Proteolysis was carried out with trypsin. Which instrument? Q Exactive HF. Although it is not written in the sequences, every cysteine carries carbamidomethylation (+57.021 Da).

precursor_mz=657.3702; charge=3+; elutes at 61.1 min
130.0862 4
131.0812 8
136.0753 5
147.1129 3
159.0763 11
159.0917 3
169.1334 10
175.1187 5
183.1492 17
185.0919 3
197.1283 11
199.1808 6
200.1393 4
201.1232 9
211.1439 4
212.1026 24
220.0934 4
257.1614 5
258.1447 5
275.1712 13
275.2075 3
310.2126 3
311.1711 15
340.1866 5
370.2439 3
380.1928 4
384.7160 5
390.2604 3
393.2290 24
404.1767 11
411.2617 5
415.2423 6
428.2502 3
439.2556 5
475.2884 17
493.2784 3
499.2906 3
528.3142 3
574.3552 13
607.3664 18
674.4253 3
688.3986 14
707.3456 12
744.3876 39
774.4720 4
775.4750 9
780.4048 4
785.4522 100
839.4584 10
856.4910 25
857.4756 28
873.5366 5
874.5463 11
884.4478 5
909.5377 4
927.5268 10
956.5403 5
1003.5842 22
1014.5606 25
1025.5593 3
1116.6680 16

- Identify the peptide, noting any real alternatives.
  AKVATGTDIVSAAPNVSLQK
How sure: near certain
Could also be: nothing close

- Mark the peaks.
    130.0862 y(1)-NH3
  131.0812 internal-TG-CO
  147.1129 y(1)
  159.0763 internal-TG
  200.1393 b(2)
  201.1232 internal-SL
  212.1026 internal-PN
  257.1614 y(2)-H2O
  258.1447 y(2)-NH3
  275.1712 y(2)
  311.1711 internal-PNV
  370.2439 b(4)
  384.7160 y(7)-NH3++
  393.2290 y(7)++
  428.2502 internal-VSLQ
  475.2884 y(4)
  528.3142 b(6)
  574.3552 y(5)
  688.3986 y(6)
  744.3876 b(8)
  785.4522 y(7)
  839.4584 b(9)-H2O
  856.4910 y(8)
  857.4756 b(9)
  927.5268 y(9)
  956.5403 b(10)
  1014.5606 y(10)
  1025.5593 b(11)-H2O

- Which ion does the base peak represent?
  The peak at m/z 785.4522 is the ion y(7), which here means the last 7 residues (PNVSLQK), charge 1+.